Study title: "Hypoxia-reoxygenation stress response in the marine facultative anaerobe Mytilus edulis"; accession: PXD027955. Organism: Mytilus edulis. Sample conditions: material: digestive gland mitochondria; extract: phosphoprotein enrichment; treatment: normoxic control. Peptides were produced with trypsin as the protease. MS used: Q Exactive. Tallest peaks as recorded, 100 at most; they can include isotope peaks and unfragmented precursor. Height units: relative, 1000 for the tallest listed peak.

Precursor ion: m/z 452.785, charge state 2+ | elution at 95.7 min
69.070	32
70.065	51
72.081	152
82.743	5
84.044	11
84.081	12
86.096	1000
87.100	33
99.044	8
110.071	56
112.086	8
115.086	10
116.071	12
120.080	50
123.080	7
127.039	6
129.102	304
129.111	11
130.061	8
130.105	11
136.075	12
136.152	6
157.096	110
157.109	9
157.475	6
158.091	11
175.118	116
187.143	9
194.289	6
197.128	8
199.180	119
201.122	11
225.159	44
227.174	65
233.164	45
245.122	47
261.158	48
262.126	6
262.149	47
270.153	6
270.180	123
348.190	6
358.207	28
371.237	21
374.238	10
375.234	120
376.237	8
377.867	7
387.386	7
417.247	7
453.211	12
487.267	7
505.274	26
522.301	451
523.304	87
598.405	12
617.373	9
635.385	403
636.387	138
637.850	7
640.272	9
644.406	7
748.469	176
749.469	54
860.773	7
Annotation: 175.12 is y1, 262.15 is y2, 375.23 is y3, 522.30 is y4, 635.39 is y5, 748.47 is y6, 157.10 is b2, 270.18 is b3, 157.11 is y1-H2O, 158.09 is y1-NH3, 245.12 is y2-NH3, 358.21 is y3-NH3, 505.27 is y4-NH3, 617.37 is y5-H2O, 129.10 is a2, 199.18 is internal-IL-CO, 201.12 is internal-LS, 227.17 is internal-IL, 233.16 is internal-LF-CO, 261.16 is internal-LF, 348.19 is internal-FLS, 72.08 is imm V, 86.10 is imm L/I, 112.09 is imm R-NH3, 120.08 is imm F, 129.11 is imm R, 87.10 is imm L/I isotope, 130.11 is a2 isotope, 376.24 is y3 isotope, 523.30 is y4 isotope, 636.39 is y5 isotope, 749.47 is y6 isotope
Call: GVILFLSR (0.98)
PTMs: none
Formula: C43H73N11O10
Calculated monoisotopic mass: 903.5542 Da
Share of listed intensity explained: 90%
Residues the ladder does not order: G1-V2